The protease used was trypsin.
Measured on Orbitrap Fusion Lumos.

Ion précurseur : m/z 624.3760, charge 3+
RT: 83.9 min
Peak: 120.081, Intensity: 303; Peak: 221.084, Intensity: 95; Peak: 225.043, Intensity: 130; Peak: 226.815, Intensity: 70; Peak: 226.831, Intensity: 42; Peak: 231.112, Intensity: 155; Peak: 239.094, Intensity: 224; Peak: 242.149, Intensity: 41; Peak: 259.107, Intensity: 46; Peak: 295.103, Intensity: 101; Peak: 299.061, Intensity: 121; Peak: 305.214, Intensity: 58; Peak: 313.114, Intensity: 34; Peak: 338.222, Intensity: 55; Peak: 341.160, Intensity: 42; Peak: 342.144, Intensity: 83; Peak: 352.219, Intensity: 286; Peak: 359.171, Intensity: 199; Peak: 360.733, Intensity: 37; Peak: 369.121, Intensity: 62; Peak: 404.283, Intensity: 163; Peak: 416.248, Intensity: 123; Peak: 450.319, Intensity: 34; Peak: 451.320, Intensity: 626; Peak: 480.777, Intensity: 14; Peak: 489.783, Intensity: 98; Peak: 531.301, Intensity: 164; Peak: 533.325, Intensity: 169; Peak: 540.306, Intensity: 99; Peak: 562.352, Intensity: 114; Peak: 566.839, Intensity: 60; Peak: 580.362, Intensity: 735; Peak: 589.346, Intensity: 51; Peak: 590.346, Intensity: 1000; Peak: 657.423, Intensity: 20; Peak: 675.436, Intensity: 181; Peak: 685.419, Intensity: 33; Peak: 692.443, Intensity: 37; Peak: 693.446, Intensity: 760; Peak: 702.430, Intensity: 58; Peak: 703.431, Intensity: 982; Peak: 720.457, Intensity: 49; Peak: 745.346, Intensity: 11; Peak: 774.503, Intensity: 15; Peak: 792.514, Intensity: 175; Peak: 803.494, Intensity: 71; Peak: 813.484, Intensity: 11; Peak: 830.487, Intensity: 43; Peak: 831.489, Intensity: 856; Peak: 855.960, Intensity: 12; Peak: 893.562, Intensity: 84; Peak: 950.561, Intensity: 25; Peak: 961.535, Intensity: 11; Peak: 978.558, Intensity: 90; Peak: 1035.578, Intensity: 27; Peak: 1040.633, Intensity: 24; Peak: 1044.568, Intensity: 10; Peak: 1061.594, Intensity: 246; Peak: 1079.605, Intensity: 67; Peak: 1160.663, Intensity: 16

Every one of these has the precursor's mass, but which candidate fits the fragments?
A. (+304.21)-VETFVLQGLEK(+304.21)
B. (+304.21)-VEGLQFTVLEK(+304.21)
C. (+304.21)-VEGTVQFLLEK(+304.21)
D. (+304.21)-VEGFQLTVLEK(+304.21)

Candidate B. How many b and y ions match? 5 for A, 13 for B, 6 for C and 10 for D.

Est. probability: 0.99
Marked peaks: 120.081 is Imm-F, 242.149 is internal LQ, 305.214 is whole tag, 338.222 is y(3)-H2O++, 404.283 is b(1), 451.320 is y(1), 533.325 is b(2), 562.352 is a(3), 580.362 is y(2), 590.346 is b(3), 675.436 is y(3)-H2O, 685.419 is b(4)-H2O, 693.446 is y(3), 703.431 is b(4), 774.503 is y(4)-H2O, 792.514 is y(4), 803.494 is a(5), 813.484 is b(5)-H2O, 831.489 is b(5), 893.562 is y(5), 950.561 is a(6), 961.535 is b(6)-NH3, 978.558 is b(6), 1040.633 is y(6), 1061.594 is b(7)-H2O, 1079.605 is b(7), 1160.663 is b(8)-H2O